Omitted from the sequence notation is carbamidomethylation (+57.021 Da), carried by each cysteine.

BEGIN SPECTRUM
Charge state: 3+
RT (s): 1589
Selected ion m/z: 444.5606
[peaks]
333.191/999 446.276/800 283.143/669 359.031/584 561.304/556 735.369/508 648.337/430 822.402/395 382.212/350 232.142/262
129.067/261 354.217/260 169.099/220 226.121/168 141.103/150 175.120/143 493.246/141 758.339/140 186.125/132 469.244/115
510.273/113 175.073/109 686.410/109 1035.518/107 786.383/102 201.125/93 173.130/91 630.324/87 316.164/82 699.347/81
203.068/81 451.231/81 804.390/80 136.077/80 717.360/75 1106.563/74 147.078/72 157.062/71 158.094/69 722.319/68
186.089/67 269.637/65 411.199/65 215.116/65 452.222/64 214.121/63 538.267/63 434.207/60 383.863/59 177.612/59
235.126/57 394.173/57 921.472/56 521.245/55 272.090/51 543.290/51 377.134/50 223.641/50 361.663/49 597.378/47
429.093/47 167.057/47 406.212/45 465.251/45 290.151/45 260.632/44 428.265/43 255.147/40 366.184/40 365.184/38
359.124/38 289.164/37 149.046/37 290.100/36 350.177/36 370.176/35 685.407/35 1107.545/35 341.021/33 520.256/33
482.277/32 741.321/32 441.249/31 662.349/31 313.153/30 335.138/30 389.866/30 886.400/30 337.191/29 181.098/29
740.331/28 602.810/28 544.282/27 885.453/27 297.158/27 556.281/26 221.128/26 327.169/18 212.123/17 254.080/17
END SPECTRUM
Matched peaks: y1 +R (175.12) | y2 +G (232.14) | y3 +T (333.19) | y4 +L (446.28) | y4²⁺ (223.64) | y5 +D (561.30) | y6 +S (648.34) | y7 +S (735.37) | y8 +S (822.40) | y9 +V (921.47) | y10 +N (1035.52) | y11 +A (1106.56) | b2 +GA (129.07) | b3 +P (226.12) | b4 +A (297.16) | b5 +N (411.20) | b6 +V (510.27) | b10 (886.40) | y1-NH3 (158.09) | y2-NH3 (215.12) | y3-NH3 (316.16) | y4-H2O (428.27) | y5-H2O (543.29) | y5-NH3 (544.28) | y6-H2O (630.32) | y7-H2O (717.36) | y8-H2O (804.39) | b5-NH3 (394.17) | b6-NH3 (493.25) | a6 (482.28) | AP-CO internal (141.10) | SS-CO internal (147.08) | SS-H2O internal (157.06) | AP internal (169.10) | SS internal (175.07) | AN internal (186.09) | NV-CO internal (186.13) | SD internal (203.07) | NV internal (214.12) | SSD-H2O internal (272.09) | PAN internal (283.14) | SSD internal (290.10) | SSSD internal (377.13) | PANV internal (382.21) | PANVS internal (469.24) | PANVSS internal (556.28)
Shortlist:
1) GAPANVSSSDLTGR, probability 99%
Modifications: none; Share of listed intensity explained: 71%; Bonds covered: 12 of 13; Protein: Casein kinase I isoform epsilon (CSNK1E, P49674); Residues: 383-396; Taxon: Homo sapiens; Order not fixed by the main ion series: G1-A2

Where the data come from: Origin (species): Homo sapiens. Digestion protease: trypsin. Precursor fragmentation: HCD.